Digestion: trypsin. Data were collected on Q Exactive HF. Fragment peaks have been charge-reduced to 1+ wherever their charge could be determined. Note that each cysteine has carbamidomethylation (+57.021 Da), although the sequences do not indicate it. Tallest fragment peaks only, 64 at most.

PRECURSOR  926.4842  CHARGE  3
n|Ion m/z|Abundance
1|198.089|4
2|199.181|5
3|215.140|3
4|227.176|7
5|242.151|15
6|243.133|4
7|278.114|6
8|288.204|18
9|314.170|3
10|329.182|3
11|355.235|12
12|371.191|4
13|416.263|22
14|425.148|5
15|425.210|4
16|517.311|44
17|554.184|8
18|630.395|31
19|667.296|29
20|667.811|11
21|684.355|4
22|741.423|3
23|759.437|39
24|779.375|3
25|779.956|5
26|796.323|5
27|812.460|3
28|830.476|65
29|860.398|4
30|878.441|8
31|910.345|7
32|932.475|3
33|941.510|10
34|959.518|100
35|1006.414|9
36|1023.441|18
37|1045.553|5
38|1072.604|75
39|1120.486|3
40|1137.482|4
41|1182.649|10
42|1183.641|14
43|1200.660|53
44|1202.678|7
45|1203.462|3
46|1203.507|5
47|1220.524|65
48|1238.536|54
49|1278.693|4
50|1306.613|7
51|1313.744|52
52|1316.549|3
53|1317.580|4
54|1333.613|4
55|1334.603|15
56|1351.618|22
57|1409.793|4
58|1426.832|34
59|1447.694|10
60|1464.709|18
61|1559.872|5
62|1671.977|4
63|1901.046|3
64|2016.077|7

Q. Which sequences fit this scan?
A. YNM[Oxidation]EIENLNTIILQLEAELTQLR
Confidence: very high, 99%

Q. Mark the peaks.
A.
| m/z | ion |
|---|---|
| 199.181 | internal II-28 |
| 215.140 | internal TI |
| 227.176 | internal II |
| 242.151 | internal LQ |
| 243.133 | internal EI |
| 278.114 | b2 |
| 288.204 | y2 |
| 314.170 | internal LEA |
| 329.182 | internal LNT |
| 355.235 | internal ILQ |
| 371.191 | internal QLE |
| 416.263 | y3 |
| 425.148 | b3 |
| 517.311 | y4 |
| 630.395 | y5 |
| 741.423 | y6-18 |
| 759.437 | y6 |
| 796.323 | b6 |
| 812.460 | y7-18 |
| 830.476 | y7 |
| 941.510 | y8-18 |
| 959.518 | y8 |
| 1006.414 | b8-17 |
| 1023.441 | b8 |
| 1072.604 | y9 |
| 1137.482 | b9 |
| 1182.649 | y10-18 |
| 1183.641 | y10-17 |
| 1200.660 | y10 |
| 1220.524 | b10-18 |
| 1238.536 | b10 |
| 1313.744 | y11 |
| 1333.613 | b11-18 |
| 1334.603 | b11-17 |
| 1351.618 | b11 |
| 1409.793 | y12-17 |
| 1426.832 | y12 |
| 1447.694 | b12-17 |
| 1464.709 | b12 |

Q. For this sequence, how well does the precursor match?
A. The deviation from the calculated m/z of 926.4845 is -0.3 ppm.

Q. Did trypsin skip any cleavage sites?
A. No.

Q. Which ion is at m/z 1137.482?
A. That's b9 at m/z 1137.482, in other words the first 9 residues (YNMEIENLN), charge 1+.

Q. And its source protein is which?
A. Keratin, type I cytoskeletal 18 (krt18, Q7ZTS4), residues 335 to 357; the same sequence is also encoded elsewhere (other genes: 1).